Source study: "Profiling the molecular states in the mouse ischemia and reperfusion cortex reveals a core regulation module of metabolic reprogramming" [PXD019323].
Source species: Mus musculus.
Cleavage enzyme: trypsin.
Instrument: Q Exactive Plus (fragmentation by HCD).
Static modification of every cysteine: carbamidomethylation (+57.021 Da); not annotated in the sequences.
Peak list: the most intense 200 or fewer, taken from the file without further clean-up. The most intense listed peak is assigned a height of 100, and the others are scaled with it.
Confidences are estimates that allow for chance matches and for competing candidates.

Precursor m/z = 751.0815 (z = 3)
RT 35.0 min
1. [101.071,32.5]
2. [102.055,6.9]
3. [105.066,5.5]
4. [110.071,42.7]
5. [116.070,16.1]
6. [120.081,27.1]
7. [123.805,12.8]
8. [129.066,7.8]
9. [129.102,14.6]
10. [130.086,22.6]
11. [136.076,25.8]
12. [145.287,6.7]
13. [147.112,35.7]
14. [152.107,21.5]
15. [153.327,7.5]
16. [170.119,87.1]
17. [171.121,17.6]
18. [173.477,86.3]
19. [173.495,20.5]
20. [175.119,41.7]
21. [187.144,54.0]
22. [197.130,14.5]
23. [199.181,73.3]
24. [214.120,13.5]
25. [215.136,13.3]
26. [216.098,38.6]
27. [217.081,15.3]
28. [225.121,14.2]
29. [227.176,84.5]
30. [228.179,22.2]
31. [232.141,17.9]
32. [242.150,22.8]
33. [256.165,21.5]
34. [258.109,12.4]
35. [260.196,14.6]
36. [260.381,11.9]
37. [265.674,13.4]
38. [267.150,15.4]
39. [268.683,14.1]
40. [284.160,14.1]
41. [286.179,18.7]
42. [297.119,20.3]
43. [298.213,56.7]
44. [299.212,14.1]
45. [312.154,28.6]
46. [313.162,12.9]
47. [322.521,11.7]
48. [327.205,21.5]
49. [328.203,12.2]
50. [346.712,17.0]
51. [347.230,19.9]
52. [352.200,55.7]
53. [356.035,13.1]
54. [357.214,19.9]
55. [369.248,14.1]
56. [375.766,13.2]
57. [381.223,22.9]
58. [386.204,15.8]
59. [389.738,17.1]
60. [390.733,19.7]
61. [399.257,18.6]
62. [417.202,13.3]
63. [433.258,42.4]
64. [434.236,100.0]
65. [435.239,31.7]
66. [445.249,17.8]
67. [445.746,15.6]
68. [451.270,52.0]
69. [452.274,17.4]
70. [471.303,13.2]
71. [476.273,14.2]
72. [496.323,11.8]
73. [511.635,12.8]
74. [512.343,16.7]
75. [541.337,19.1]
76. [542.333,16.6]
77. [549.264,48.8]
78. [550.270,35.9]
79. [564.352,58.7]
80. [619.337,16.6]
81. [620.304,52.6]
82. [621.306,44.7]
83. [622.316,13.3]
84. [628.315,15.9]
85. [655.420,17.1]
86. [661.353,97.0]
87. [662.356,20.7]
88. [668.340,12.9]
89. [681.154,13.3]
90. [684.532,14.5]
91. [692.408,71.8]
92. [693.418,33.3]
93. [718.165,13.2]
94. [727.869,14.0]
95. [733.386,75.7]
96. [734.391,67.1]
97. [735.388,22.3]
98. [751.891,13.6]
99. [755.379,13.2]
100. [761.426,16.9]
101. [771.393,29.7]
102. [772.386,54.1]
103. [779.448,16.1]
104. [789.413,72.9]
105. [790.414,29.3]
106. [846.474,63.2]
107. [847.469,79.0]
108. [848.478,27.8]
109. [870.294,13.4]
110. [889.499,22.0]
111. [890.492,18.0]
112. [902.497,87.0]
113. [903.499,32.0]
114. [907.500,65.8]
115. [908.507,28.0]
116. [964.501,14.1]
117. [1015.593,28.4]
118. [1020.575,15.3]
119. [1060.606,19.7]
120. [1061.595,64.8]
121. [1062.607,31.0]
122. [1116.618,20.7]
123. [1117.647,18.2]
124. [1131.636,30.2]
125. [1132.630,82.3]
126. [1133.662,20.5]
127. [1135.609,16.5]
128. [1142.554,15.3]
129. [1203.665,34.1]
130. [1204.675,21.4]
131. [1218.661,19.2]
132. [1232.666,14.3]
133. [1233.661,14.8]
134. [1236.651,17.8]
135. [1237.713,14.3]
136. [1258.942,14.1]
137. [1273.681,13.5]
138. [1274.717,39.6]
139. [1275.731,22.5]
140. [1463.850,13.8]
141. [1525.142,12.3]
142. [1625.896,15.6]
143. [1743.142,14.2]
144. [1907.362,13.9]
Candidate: HK[hydroxyisobutyryl]VLQSQLDTLLQGQESIK (fairly high)
PTMs: hydroxyisobutyrylation on K2
Chemical formula: C98H167N27O33
Calculated monoisotopic mass: 2250.2220 Da
Error: +0.3 ppm
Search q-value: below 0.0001
Observed mass: 2250.223 Da
Ions assigned: {"434.24": "b3-NH3", "661.35": "y6", "902.50": "y8", "789.41": "y7", "692.41": "b5", "907.50": "b7", "564.35": "b4", "352.20": "b2", "772.39": "y7-NH3", "451.27": "b3", "110.07": "immonium H", "433.26": "b3-H2O", "147.11": "y1", "693.42": "b5+i", "101.07": "immonium Q", "903.50": "y8+i", "435.24": "b3-NH3+i", "771.39": "y7-H2O", "790.41": "y7+i", "1015.59": "y9", "908.51": "b7+i", "381.22": "b6-H2O²⁺", "130.09": "y1-NH3", "889.50": "b7-H2O", "662.36": "y6+i", "1116.62": "y10", "347.23": "y3", "1218.66": "b10-H2O", "890.49": "b7-NH3", "445.25": "b7-H2O²⁺", "1236.65": "b10", "452.27": "b3+i", "346.71": "b5²⁺", "761.43": "b6-H2O", "1135.61": "b9", "779.45": "b6", "386.20": "y7-H2O²⁺", "1020.58": "b8", "260.20": "y2", "129.10": "y1-H2O", "476.27": "y4", "102.06": "immonium E"}